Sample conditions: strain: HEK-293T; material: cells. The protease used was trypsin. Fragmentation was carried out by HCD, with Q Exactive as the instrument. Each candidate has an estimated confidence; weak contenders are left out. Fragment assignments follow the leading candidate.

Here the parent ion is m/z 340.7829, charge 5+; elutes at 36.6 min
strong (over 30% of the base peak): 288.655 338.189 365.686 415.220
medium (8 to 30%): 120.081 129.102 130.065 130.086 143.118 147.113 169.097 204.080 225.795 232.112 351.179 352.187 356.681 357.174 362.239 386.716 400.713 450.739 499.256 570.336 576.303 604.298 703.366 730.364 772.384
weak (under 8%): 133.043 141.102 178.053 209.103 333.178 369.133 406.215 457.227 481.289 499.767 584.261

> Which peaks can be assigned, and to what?
- y1 +K, 147.113
- y3 +SK, 362.239
- y5 +AH, 570.336
- y6 +C[Carbamidomethyl], 730.364
- y6++, 365.686
- y7++ +V, 415.220
- y8++ +A, 450.739
- y9+++ +P, 333.178
- b6, 703.366
- b6++, 352.187
- b7++ +P, 400.713
- y1-NH3, 130.086
- y4-H2O, 481.289
- y6-H2O++, 356.681
- y6-NH3++, 357.174
- y7-H2O++, 406.215
- a2, 129.102
- PA-CO internal, 141.102
- PA internal, 169.097
- AH internal, 209.103
- C[Carbamidomethyl]AH internal, 369.133
- GGRW internal, 457.227
- imm F, 120.081
- imm C(cam), 133.043

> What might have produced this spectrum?
VGGRWFPAVC[Carbamidomethyl]AHSKK [0.99]

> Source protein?
Double-stranded RNA-specific adenosine deaminase (ADAR, P55265), residues 764 to 778.

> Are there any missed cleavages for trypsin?
The count is 2, after R4 and K14.

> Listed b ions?
b6 and b7.